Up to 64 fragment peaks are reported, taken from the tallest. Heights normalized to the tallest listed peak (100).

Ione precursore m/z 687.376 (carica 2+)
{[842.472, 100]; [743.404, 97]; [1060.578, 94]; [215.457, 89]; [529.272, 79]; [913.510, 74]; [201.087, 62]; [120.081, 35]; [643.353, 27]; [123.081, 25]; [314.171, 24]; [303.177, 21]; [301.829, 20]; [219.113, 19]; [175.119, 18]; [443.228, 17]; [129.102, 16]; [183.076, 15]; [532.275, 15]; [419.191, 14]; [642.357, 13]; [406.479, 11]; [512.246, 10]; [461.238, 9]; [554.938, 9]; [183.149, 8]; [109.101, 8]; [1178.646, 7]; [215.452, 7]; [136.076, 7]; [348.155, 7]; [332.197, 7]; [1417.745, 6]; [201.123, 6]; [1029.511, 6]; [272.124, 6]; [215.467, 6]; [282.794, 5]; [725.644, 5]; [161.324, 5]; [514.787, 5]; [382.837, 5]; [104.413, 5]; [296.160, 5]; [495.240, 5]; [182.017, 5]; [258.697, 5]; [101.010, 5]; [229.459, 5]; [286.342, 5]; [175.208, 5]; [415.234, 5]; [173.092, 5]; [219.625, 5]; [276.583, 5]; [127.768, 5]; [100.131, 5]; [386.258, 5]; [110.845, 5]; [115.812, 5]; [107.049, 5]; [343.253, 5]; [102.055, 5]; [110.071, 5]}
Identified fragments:
a1+ 102.055
imm. F 120.081
a2+ 173.092
y1+ 175.119
b2-H2O+ 183.076
b2+ 201.087
internal VT 201.123
internal FA 219.113
b3-H2O+ 296.160
y2+ 303.177
b3+ 314.171
internal AIF 332.197
b4-H2O+ 443.228
b4+ 461.238
y4-NH3+ 512.246
y4+ 529.272
b5+ 532.275
y5+ 642.357
y6+ 743.404
y7+ 842.472
y8+ 913.510
y9+ 1060.578
Potential peptides: {"EAIFAVTIPEQR": "99%"}
Chemical formula: C62H100N16O19
Cleavages seen: 9 of 11
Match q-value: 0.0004
From protein: L-threonine dehydratase (ilvA, P73375)
Residues: 328-339
Organism: Synechocystis sp.

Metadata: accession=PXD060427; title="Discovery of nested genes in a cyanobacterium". Taxonomy: Synechocystis sp. PCC 6803. Conditions of this sample: strain: PCC 6803 wild type; material: cells; genotype: wild type carrying rhamnose-inducible FLAG-tagged protein plasmid; medium: CD medium, high-density cultivation; time: 24 h after rhamnose induction; extract: anti-FLAG co-immunoprecipitation eluate. Cleavage enzyme: trypsin. The mass spectrometer was Q Exactive HF. Multiply charged fragments may be listed at their singly charged m/z, since the data were charge-deconvoluted.